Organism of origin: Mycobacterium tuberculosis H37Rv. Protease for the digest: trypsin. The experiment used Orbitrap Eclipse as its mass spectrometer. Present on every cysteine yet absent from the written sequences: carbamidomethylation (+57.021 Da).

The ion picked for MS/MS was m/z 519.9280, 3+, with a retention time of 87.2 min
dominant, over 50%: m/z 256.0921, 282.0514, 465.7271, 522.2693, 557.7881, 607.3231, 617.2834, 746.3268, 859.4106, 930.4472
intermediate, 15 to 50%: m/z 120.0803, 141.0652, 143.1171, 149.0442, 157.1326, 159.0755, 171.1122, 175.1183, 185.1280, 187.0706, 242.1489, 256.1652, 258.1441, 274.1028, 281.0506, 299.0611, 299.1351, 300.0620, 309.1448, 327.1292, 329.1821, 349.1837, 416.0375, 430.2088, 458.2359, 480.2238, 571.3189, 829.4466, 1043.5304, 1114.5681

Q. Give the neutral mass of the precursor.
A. The neutral mass is 1556.762 Da, from (m/z − 1.00728) × 3.

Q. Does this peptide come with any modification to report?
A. No modification to report.

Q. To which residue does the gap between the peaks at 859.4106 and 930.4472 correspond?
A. Gap: 71.0366 | Match: alanine (A) | Residue mass: 71.0371

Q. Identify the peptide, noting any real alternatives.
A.
* ADSAVALALEHMSSR 99%

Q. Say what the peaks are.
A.
175.1183 y1
349.1837 y3
480.2238 y4
617.2834 y5
309.1448 y5 2+
746.3268 y6
859.4106 y7
430.2088 y7 2+
930.4472 y8
465.7271 y8 2+
1043.5304 y9
522.2693 y9 2+
1114.5681 y10
557.7881 y10 2+
607.3231 y11 2+
187.0706 b2
274.1028 b3
256.0921 b3-H2O
327.1292 b4-H2O
159.0755 a2
143.1171 int AV-CO
157.1326 int AL-CO
171.1122 int AV
185.1280 int AL
242.1489 int AVA
256.1652 int ALA
258.1441 int SAV
329.1821 int SAVA

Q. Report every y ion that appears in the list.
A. y1, y3, y4, y5, y6, y7, y8, y9, y10 and y11.

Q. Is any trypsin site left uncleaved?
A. No missed sites.